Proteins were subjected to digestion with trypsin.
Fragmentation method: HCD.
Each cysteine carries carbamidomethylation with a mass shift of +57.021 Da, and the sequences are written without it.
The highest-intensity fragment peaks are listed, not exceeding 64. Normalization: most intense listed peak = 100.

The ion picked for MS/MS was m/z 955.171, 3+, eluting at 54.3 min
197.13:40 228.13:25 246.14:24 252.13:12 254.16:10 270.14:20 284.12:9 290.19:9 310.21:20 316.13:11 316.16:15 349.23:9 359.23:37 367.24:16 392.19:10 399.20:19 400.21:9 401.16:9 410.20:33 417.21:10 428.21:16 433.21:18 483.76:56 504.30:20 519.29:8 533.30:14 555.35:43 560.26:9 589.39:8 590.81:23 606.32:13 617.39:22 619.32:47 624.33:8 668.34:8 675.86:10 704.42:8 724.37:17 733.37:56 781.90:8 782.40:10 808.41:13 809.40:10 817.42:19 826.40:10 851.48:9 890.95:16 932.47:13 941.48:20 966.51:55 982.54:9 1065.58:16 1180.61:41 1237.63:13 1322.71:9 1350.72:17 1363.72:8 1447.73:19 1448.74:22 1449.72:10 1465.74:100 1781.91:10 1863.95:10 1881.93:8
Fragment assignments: 246.14 y3 +GGL; 359.23 y4 +L; 555.35 y6 +PV; 982.54 y11; 254.16 b2 +RP; 367.24 b3 +I; 504.30 b4 +H; 617.39 b5 +L; 704.42 b6 +S; 851.48 b7 +F; 966.51 b8 +D; 483.76 b8 2+; 1065.58 b9 +V; 533.30 b9 2+; 1180.61 b10 +D; 590.81 b10 2+; 1237.63 b11 +G; 619.32 b11 2+; 1350.72 b12 +L; 675.86 b12 2+; 1465.74 b13 +D; 733.37 b13 2+; 781.90 b14 2+ +P; 817.42 b15 2+ +A; 890.95 b16 2+ +F; 1881.93 b17 +T; 941.48 b17 2+; 228.13 y3-H2O; 349.23 b3-H2O; 1447.73 b13-H2O; 724.37 b13-H2O 2+; 808.41 b15-H2O 2+; 1863.95 b17-H2O; 932.47 b17-H2O 2+; 589.39 a5; 1322.71 a12; 197.13 int. PV; 252.13 int. TPA-H2O; 270.14 int. TPA; 284.12 int. DPA; 310.21 int. PVL; 316.16 int. PAF; 401.16 int. DGLD; 417.21 int. PAFT; 428.21 int. PATGT; 782.40 b14 2+ 13C; 1448.74 b13-H2O 13C
Plausible peptides:
  RPIHLSFDVDGLDPAFTPATGTPVLGGL (99%)
Calculated monoisotopic mass: 2862.4916 Da
Share of listed intensity explained: 83%
Bonds covered: 19 of 27